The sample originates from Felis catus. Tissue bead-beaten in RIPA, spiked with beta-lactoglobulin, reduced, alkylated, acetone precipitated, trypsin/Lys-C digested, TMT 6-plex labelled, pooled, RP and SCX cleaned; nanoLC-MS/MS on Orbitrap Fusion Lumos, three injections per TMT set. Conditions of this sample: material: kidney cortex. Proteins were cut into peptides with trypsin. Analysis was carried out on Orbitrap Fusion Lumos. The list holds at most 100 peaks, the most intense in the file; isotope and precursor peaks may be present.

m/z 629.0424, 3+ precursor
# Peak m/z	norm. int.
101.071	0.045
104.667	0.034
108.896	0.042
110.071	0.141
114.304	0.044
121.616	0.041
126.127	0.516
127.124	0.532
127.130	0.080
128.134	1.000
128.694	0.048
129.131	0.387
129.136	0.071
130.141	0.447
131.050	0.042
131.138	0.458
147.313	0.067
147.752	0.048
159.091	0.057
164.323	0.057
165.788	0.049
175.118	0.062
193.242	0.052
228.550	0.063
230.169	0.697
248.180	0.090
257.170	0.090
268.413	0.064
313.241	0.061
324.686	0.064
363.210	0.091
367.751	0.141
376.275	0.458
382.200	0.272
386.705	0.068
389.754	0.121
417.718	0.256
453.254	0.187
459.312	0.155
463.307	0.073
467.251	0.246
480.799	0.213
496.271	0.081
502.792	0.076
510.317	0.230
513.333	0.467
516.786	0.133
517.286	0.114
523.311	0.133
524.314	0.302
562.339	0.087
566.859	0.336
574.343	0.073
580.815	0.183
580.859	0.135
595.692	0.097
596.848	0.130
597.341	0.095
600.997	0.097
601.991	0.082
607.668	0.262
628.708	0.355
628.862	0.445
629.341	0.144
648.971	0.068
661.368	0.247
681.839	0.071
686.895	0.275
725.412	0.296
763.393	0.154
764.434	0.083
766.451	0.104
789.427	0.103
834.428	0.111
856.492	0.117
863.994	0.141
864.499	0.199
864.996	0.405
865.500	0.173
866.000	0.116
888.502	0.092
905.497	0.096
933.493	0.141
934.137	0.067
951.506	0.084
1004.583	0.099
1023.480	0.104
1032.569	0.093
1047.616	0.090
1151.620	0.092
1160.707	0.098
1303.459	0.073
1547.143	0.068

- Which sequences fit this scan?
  {"[+229.1629]-FK[+229.1629]PESLPDHK[+229.1629]": 0.99}

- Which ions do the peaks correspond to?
  110.07  Imm-H
126.13  reporter
127.12  reporter
127.13  reporter
128.13  reporter
129.13  reporter
129.14  reporter
130.14  reporter
131.14  reporter
230.17  intact tag
257.17  y_2^2
363.21  y_4^2
367.75  b_2^2
376.28  y_1
480.80  b_4^2
513.33  y_2
524.31  b_5^2
580.86  b_6^2
686.90  b_8^2
725.41  y_4
1047.62  b_5
1151.62  y_8
1160.71  b_6
Apparently also in the isolation window: [+229.1629]-RFDDAVVQSDM[+15.9949]K[+229.1629] (3+), giving y_2 523.31, b_4 763.39, b_5 834.43, b_6 933.49, b_7 1032.57